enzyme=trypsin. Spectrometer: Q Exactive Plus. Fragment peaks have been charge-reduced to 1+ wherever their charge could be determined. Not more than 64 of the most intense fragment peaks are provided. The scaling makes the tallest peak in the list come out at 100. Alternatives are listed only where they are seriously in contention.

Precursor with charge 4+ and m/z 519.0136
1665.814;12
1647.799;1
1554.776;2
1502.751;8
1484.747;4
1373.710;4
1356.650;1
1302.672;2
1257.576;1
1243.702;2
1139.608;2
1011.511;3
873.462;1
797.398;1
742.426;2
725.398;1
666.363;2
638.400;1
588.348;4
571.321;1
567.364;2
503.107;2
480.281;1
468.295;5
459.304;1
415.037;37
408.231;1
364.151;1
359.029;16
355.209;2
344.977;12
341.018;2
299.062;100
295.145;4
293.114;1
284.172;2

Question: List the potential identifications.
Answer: FFIYEAYKDEEAVLAHK
Probability correct: 99%

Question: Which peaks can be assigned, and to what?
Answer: y2 at 284.172, b2 at 295.145, y3 at 355.209, YEA internal at 364.151, b3 at 408.231, y4 at 468.295, y5 at 567.364, y6 at 638.400, y9 at 1011.511, y10 at 1139.608, y11 at 1302.672, y12 at 1373.710, y13-H2O at 1484.747, y13 at 1502.751, y14-H2O at 1647.799, y14 at 1665.814

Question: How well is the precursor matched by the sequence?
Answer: With a calculated m/z of 519.0136, the error comes to -0.1 ppm.

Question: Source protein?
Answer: (4S)-4-hydroxy-5-phosphonooxypentane-2,3-dione isomerase (lsrG, A0AAW6RX41), residues 50 to 66.